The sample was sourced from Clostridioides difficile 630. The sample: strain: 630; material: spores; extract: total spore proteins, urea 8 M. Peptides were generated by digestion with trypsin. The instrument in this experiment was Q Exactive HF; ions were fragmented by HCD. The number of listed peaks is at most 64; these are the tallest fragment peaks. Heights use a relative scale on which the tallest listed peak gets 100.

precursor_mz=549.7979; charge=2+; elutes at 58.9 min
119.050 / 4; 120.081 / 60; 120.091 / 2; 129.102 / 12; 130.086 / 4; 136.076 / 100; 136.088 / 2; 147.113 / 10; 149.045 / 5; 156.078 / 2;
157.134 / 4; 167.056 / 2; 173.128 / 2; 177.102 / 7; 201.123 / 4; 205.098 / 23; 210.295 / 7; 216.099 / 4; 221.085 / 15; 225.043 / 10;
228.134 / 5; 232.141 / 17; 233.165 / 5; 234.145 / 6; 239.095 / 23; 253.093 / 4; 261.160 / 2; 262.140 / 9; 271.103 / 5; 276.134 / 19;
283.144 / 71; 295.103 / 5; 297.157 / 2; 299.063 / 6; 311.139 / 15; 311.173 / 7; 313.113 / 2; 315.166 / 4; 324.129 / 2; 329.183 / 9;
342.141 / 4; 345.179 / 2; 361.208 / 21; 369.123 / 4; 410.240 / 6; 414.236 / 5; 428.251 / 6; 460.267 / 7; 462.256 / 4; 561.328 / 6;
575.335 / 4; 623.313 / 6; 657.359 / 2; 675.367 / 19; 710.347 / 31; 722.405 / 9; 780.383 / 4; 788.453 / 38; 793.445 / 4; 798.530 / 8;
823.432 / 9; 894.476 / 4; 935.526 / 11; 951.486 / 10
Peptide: YFLNTVVDK (highly likely)
PTMs: none; Theoretical neutral mass: 1097.5757 Da; Error: +5.0 ppm; Explained intensity: 59%; Backbone bonds with an ion: 7 of 8; Protein match: ABC-type transport system, ATP-binding protein (CD630_01700, Q18CQ9); Location: 507-515; Species: Clostridioides difficile; Neutral mass: 1097.581 Da
Peak annotations: Y immonium (136.08), a2 (283.14), F immonium (120.08), y7 (788.45), y3 (361.21), y6 (675.37), b2 (311.14), y1-H2O (129.10), y8 (935.53), y1 (147.11), y6-H2O++ (329.18), y2 (262.14), y5 (561.33), int(LNTV) (428.25), int(NTVV) (414.24), int(FL-CO) (233.17), int(LN) (228.13), int(NTV) (315.17), int(NT) (216.10), int(TV) (201.12), y1-NH3 (130.09), int(TV-CO) (173.13), int(FL) (261.16), int(NTV-H2O) (297.16), y6-H2O (657.36)